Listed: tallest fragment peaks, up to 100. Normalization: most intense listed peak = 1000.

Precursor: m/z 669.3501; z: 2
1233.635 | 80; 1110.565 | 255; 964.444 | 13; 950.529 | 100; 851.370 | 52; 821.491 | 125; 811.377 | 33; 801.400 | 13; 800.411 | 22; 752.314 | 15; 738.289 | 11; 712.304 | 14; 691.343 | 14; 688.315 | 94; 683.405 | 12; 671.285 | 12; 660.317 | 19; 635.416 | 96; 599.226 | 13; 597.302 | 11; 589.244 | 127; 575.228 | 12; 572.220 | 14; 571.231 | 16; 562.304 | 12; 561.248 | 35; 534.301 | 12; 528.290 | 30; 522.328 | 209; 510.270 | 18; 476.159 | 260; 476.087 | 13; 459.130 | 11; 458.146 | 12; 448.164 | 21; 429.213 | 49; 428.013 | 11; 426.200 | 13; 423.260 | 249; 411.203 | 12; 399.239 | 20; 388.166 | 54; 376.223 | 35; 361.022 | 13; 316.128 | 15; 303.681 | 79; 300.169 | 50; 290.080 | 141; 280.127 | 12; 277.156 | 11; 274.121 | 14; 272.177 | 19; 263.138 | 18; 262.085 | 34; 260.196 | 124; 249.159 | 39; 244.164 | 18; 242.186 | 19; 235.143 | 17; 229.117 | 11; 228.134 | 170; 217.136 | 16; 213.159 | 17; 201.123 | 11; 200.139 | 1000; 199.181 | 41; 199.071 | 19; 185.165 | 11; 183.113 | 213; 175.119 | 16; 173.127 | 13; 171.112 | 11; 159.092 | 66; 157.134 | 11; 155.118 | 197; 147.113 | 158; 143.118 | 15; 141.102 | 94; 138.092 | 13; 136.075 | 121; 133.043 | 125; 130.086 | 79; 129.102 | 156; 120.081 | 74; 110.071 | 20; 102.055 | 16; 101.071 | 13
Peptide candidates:
#1 NIC[Carbamidomethyl]EWIVYLK (confidence 99%)
Modifications: carbamidomethylation on C3
Elemental formula: C63H96N14O16S
Calculated monoisotopic mass: 1336.6849 Da
Precursor error: +0.5 ppm
Matched intensity: 72%
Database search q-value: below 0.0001
Protein match: Phosphate-specific transport system accessory protein PhoU (phoU, A0AAX1K416)
Position in protein: 201-210
Species: Streptococcus mutans
Observed mass: 1336.686 Da
Peak identities:
mz,ion
102.055,E immonium
129.102,y1-H2O
130.086,y1-NH3
133.043,C(cam) immonium
136.075,Y immonium
147.113,y1
159.092,W immonium
185.165,int IV-CO
200.139,a2
213.159,int IV
228.134,b2
235.143,int VY-CO
242.186,y2-H2O
249.159,int YL-CO
260.196,y2
262.085,int C[Carbamidomethyl]E-CO
263.138,int VY
272.177,int WI-CO
274.121,int IC[Carbamidomethyl]
277.156,int YL
290.080,int C[Carbamidomethyl]E
300.169,int WI
316.128,int EW
376.223,int IVY
388.166,b3
399.239,int WIV
411.203,int EWI-H2O
423.260,y3
429.213,int EWI
458.146,int C[Carbamidomethyl]EW-H2O
476.159,int C[Carbamidomethyl]EW
522.328,y4
562.304,int WIVY
589.244,int IC[Carbamidomethyl]EW
635.416,y5
821.491,y6
950.529,y7
1110.565,y8

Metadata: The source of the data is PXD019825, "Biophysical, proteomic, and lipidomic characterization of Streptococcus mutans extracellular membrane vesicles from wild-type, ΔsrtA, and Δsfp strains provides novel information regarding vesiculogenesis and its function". Organism(s): Streptococcus mutans serotype C. Sample conditions: material: cytoplasmic membrane; medium: Terleckyj defined medium; genotype: wild type. Protease for the digest: trypsin. For these measurements the instrument was Q Exactive HF.